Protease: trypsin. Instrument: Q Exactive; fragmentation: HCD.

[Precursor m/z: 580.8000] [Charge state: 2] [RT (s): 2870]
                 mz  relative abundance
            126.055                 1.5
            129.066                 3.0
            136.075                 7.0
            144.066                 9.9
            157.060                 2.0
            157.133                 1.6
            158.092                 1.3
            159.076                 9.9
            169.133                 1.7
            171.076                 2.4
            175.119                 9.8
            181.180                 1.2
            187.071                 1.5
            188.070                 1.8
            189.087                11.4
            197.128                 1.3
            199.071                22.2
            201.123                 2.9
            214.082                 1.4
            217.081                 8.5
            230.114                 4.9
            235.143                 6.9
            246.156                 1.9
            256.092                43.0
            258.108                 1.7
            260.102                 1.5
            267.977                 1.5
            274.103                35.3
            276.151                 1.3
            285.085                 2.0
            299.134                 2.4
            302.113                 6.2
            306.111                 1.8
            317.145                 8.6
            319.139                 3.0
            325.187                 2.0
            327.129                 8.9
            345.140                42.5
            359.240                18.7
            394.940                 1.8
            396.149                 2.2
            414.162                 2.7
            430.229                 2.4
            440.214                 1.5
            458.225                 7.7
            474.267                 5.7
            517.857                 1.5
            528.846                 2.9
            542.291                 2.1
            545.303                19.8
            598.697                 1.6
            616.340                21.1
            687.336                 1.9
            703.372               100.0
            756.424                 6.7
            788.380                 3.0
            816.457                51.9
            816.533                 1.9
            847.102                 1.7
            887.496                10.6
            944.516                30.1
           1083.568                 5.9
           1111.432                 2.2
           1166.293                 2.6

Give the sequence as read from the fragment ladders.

Precursor m/z 580.8000, charge 2+, neutral mass 1159.585 Da.

We read the y series from the C-terminus, starting from water plus a proton (19.018):
y1 175.119: +156.101 = R
y2 246.156: +71.037 = A
y3 359.240: +113.084 = L/I
y4 474.267: +115.027 = D
y5 545.303: +71.036 = A
y6 616.340: +71.037 = A
y7 703.372: +87.032 = S
y8 816.457: +113.085 = L/I
y9 887.496: +71.039 = A
y10 944.516: +57.020 = G
MH+ exceeds the last y ion by 216.08, corresponding to a mass that would fit C + L/I, or D + T, or E + S

In the b series, reading runs from the N-terminus and begins at a proton (1.007):
b2 217.081: +216.074 = a mass that would fit C + L/I, or D + T, or E + S
b3 274.103: +57.022 = G
b4 345.140: +71.037 = A
b5 458.225: +113.085 = L/I
b 687.336: +229.111 = a mass that would fit Q + T

From these steps alone: <gap 216.074>GALSAADLAR. L = Leu or Ile.

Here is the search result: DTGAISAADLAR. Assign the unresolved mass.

The gap of 216.074 is DT, calculated 216.075.
The whole peptide comes to 1159.583 Da, against 1159.585 measured.

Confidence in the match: confident, 99%
Annotation:
* 703.372 = y7
* 816.457 = y8
* 256.092 = b3-H2O
* 345.140 = b4
* 274.103 = b3
* 944.516 = y10
* 199.071 = b2-H2O
* 616.340 = y6
* 545.303 = y5
* 359.240 = y3
* 189.087 = a2
* 887.496 = y9
* 159.076 = internal TG
* 175.119 = y1
* 327.129 = b4-H2O
* 317.145 = a4
* 217.081 = b2
* 458.225 = b5
* 474.267 = y4
* 230.114 = internal TGA
* 129.066 = internal GA
* 201.123 = internal IS
* 430.229 = a5
* 246.156 = y2
* 687.336 = b8
* 258.108 = internal AAD
* 440.214 = b5-H2O
* 187.071 = internal AD
* 158.092 = y1-NH3